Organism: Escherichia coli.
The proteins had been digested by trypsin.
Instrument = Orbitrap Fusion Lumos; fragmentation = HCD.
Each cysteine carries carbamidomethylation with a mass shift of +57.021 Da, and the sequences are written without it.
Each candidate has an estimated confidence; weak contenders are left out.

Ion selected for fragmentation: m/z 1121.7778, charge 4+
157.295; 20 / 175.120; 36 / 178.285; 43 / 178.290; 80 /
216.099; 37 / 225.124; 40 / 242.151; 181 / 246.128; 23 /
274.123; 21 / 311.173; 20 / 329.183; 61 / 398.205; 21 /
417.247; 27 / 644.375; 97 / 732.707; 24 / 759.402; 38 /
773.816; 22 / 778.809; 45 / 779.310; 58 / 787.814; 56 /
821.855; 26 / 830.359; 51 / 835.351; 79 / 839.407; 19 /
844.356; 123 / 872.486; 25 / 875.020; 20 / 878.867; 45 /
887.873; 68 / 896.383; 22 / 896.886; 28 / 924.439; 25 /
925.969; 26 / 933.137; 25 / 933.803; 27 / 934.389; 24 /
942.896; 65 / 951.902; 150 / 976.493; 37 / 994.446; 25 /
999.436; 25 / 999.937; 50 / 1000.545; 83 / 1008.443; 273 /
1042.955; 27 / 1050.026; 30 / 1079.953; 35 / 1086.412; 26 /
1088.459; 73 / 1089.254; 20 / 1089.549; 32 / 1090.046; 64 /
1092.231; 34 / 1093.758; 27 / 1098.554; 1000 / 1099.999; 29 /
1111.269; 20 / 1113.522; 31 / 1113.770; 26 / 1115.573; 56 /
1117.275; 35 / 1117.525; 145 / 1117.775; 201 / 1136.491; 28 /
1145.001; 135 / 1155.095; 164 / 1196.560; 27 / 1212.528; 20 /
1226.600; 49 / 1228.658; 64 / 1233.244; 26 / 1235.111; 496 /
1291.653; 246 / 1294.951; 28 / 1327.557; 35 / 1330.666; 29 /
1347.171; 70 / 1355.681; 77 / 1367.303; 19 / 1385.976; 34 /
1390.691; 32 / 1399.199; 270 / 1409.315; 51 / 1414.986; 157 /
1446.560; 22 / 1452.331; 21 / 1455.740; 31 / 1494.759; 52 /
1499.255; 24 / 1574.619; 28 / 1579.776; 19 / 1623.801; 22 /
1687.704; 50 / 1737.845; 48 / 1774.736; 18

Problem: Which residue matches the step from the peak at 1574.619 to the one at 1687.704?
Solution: Taking the difference yields 113.085, in agreement with leucine or isoleucine (L/I), residue mass 113.084.

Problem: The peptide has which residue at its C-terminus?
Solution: Arginine (R)

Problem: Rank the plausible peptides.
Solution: IQSGGCAIHCQDCSISQLCIPFTLNEHELDQLDNIIER (secure)

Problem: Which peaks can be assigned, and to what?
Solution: 1098.554 is y18++, 1235.111 is y20++, 1008.443 is b18++, 1399.199 is y23++, 1291.653 is y21++, 1117.775 is p-NH3++++ 13C, 242.151 is b2, 1155.095 is y19++, 1414.986 is y36+++, 951.902 is b17++, 1117.525 is p-NH3++++, 1145.001 is b20++, 844.356 is b15++, 644.375 is y5, 1000.545 is y8, 835.351 is b15-H2O++, 1355.681 is y22++, 1088.459 is b19++, 1347.171 is y22-NH3++, 887.873 is b16++, 942.896 is b17-H2O++, 1228.658 is y10, 1090.046 is y18-NH3++, 329.183 is b3, 779.310 is b14-H2O++ 13C, 787.814 is b14++, 1115.573 is y9, 1494.759 is y12, 999.937 is b18-NH3++, 1687.704 is b15, 1226.600 is y20-NH3++, 1737.845 is y14, 778.809 is b14-H2O++, 878.867 is b16-H2O++, 225.124 is b2-NH3, 759.402 is y6, 976.493 is y16++, 216.099 is QS internal, 175.120 is y1, 1117.275 is p-H2O++++, 1327.557 is b12, 1079.953 is b19-NH3++, 1385.976 is y35+++, 1390.691 is y23-NH3++, 1089.549 is y18-H2O++, 1455.740 is y24++, 1050.026 is y17++, 1574.619 is b14, 1136.491 is b20-NH3++, 417.247 is y3, 1233.244 is y30+++, 925.969 is y15++, 933.137 is y23+++, 872.486 is y7, 999.436 is b18-H2O++, 924.439 is b9, 732.707 is y18+++, 1499.255 is y25++, 246.128 is LC-CO internal, 1623.801 is y13, 274.123 is LC internal, 1212.528 is b11, 311.173 is b3-H2O, 1774.736 is b16